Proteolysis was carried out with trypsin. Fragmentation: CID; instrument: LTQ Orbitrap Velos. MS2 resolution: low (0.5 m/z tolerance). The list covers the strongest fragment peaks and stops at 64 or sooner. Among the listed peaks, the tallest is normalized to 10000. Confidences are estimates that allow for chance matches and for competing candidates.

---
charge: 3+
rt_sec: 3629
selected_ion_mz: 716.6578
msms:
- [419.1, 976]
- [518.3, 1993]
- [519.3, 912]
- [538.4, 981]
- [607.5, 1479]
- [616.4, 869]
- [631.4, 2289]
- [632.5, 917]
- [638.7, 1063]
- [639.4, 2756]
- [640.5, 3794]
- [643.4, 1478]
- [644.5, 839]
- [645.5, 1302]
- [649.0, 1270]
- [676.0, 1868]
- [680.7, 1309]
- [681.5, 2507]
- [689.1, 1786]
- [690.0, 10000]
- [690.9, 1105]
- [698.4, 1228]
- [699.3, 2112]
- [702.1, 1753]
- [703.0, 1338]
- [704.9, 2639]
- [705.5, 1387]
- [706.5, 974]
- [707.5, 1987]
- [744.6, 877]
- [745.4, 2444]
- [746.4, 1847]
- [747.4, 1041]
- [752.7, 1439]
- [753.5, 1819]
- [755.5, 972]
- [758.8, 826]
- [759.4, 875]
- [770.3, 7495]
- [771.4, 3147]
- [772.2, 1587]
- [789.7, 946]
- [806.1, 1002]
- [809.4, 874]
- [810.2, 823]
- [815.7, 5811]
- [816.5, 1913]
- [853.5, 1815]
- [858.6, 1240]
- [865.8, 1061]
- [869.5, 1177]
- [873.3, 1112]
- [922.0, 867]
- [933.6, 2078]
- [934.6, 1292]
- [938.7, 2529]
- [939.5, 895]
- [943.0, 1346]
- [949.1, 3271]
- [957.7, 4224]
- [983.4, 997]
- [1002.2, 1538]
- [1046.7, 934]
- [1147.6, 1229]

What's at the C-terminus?
K = lysine.

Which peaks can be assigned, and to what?
639.4  y5
770.3  y6
869.5  y7
983.4  y8
922.0  y15 2+
957.7  y16 2+
873.3  b8
640.5  b11 2+
690.0  b12 2+
755.5  b13 2+
806.1  b14 2+
538.4  y4 or y13 3+
771.4  y6 M+1

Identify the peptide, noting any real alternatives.
SFAETHLSYENVMTDFEK
Posterior probability: 99%
Alternative assignments: none in contention